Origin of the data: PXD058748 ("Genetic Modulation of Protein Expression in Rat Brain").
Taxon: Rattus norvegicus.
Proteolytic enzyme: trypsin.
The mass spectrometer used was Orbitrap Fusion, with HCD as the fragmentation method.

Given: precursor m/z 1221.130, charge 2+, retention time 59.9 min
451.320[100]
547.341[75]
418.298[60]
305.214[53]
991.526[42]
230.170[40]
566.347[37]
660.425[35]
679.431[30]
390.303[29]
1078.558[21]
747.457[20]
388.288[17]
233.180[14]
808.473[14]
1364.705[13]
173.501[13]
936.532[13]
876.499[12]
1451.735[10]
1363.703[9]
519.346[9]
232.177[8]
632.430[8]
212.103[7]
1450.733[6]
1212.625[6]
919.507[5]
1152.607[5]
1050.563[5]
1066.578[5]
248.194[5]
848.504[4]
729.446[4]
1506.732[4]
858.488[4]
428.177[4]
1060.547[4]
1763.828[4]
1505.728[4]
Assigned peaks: 451.32 -> y1 +K[TMTpro]; 566.35 -> y2 +D; 679.43 -> y3 +L; 808.47 -> y4 +E; 936.53 -> y5 +Q; 1152.61 -> y7 +SE; 1363.70 -> y9 +PN; 1450.73 -> y10 +S; 418.30 -> b1 +[TMTpro]-L; 547.34 -> b2 +E; 660.43 -> b3 +L; 747.46 -> b4 +S; 876.50 -> b5 +E; 991.53 -> b6 +D; 1078.56 -> b7 +S; 1505.73 -> b11; 919.51 -> y5-NH3; 1763.83 -> y13-H2O; 729.45 -> b4-H2O; 858.49 -> b5-H2O; 1060.55 -> b7-H2O; 390.30 -> a1; 519.35 -> a2; 632.43 -> a3; 848.50 -> a5; 1050.56 -> a7; 1212.63 -> precursor-NH3 2+; 212.10 -> internal PN; 428.18 -> internal PNSE; 305.21 -> whole tag; 1364.71 -> y9 iso1; 1451.74 -> y10 iso1; 1506.73 -> b11 iso1
Likeliest peptide: [TMTpro]-LELSEDSPNSEQELDK[TMTpro] - 0.99
Calculated monoisotopic mass: 2440.2466 Da
Matched intensity: 87%
Bonds covered: 13 of 15
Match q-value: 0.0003
Residues the ladder does not order: P8-N9, S10-E11